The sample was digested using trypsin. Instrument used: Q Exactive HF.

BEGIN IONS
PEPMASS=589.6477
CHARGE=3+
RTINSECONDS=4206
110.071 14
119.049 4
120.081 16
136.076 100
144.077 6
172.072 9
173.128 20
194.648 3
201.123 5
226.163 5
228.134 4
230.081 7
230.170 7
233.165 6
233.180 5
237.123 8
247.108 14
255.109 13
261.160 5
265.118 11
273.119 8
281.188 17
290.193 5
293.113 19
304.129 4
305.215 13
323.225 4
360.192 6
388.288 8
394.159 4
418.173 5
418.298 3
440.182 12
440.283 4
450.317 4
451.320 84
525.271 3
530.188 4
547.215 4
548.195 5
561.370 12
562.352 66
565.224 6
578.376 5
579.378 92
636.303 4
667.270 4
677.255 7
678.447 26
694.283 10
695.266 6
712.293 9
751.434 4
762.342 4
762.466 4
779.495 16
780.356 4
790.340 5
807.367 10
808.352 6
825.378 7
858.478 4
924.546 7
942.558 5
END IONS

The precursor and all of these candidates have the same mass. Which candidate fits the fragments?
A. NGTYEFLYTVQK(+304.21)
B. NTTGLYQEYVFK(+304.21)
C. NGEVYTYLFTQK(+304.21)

A, which is NGTYEFLYTVQK(+304.21). Matched b and y ion counts: 12 for A, 2 for B and 5 for C.

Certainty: 0.99
Assignments: {"Imm-F": 120.081, "Imm-Y": 136.076, "a2": 144.077, "b2": 172.072, "internal TV-CO": 173.128, "internal TV": 201.123, "y1²⁺": 226.163, "internal VQ": 228.134, "internal FL-CO": 233.165, "internal TY-CO": 237.123, "internal TY-H2O": 247.108, "b3-H2O": 255.109, "internal FL": 261.160, "internal TY": 265.118, "b3": 273.119, "y2²⁺": 290.193, "internal YE": 293.113, "cleaved tag": 305.215, "internal TYE": 394.159, "b4-H2O": 418.173, "internal YEF": 440.182, "y1": 451.320, "internal FLYT": 525.271, "b5-H2O": 547.215, "b5-NH3": 548.195, "y2-H2O": 561.370, "y2-NH3": 562.352, "b5": 565.224, "y2": 579.378, "y3": 678.447, "b6-H2O": 694.283, "b6-NH3": 695.266, "b6": 712.293, "y4-NH3": 762.466, "y4": 779.495, "b7-H2O": 807.367, "b7-NH3": 808.352, "b7": 825.378, "y5-H2O": 924.546, "y5": 942.558}